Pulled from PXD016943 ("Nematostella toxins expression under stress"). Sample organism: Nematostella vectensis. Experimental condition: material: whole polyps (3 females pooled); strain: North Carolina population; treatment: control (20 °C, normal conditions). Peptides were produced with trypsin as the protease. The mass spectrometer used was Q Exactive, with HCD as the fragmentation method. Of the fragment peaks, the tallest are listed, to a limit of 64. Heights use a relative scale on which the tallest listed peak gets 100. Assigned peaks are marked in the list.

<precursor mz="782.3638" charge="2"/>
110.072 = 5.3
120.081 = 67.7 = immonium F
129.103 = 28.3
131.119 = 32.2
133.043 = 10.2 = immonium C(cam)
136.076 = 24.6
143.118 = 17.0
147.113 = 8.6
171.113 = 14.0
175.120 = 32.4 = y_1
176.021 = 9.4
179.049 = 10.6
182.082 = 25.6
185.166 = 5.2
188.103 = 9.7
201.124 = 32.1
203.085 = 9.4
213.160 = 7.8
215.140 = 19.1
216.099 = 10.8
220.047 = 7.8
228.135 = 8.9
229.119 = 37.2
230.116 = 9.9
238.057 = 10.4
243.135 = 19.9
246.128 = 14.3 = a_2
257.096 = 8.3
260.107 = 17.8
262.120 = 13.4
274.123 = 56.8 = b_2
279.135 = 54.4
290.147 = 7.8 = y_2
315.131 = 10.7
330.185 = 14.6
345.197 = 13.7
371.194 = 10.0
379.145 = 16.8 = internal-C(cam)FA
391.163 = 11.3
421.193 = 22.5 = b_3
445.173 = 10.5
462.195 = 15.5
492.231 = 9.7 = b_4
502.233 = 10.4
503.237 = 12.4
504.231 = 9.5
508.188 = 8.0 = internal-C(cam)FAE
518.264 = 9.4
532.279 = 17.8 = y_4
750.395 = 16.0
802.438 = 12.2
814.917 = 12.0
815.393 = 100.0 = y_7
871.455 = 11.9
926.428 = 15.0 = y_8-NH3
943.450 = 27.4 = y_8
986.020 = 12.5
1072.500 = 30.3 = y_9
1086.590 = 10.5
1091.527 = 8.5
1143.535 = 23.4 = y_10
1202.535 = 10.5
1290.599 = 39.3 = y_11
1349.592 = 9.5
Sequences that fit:
#1 LC(cam)FAEQPADIEDR (99%)
Modified residues: carbamidomethylation on C2; Elemental formula: C66H102N18O24S; Monoisotopic mass: 1562.7035 Da; Mass error: +6.1 ppm; Explained intensity: 42%; Cleavages seen: 8 of 12; From protein: Hsp70-binding protein 1 (NEMVEDRAFT_v1g237262, A7SHD1); Protein's organism: Nematostella vectensis; Neutral mass: 1562.713 Da